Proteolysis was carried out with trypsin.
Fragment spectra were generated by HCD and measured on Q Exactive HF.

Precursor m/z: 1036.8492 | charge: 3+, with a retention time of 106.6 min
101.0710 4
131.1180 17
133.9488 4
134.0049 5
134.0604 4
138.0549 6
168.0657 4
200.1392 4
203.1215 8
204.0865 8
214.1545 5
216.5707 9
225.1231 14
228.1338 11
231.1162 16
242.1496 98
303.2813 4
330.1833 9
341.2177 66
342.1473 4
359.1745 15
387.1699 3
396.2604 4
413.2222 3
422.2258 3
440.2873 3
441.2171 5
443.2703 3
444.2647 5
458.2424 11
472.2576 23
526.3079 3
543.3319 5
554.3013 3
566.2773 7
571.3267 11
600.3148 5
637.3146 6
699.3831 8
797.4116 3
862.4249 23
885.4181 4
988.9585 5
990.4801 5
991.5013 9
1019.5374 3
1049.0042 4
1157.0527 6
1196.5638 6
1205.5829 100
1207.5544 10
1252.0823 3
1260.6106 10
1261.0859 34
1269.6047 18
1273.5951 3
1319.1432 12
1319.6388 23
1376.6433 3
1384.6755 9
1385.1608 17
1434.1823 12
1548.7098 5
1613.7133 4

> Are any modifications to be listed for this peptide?
No.

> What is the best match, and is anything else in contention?
IQVMVQPSEDIVRPENGPEQPQAGSSTSK (99%)

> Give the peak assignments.
1205.5829 [y23++]; 242.1496 [b2]; 341.2177 [b3]; 1261.0859 [y24-NH3++]; 1319.6388 [y25++ 13C]; 862.4249 [y9]; 472.2576 [b4]; 1269.6047 [y24++]; 231.1162 [VM internal]; 359.1745 [QVM internal]; 225.1231 [b2-NH3]; 1319.1432 [y25++]; 1434.1823 [y27++]; 228.1338 [QV internal]; 458.2424 [QVMV internal]; 571.3267 [b5]; 1260.6106 [y24-H2O++]; 991.5013 [y19++]; 1384.6755 [y26++]; 330.1833 [VMV internal]; 203.1215 [VM-CO internal]; 699.3831 [b6]; 566.2773 [y6]; 637.3146 [y7]; 1196.5638 [y23-H2O++]; 1157.0527 [y22++]; 444.2647 [a4]; 990.4801 [y10]; 543.3319 [a5]; 214.1545 [a2]; 1613.7133 [y16]; 101.0710 [imm(Q)]; 885.4181 [y17++]; 200.1392 [QV-CO internal]; 1049.0042 [y20++]; 1273.5951 [y13]; 554.3013 [b5-NH3]; 422.2258 [y4]

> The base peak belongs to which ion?
What appears at m/z 1205.5829 is y23++, namely the last 23 residues (PSEDIVRPENGPEQPQAGSSTSK), charge 2+.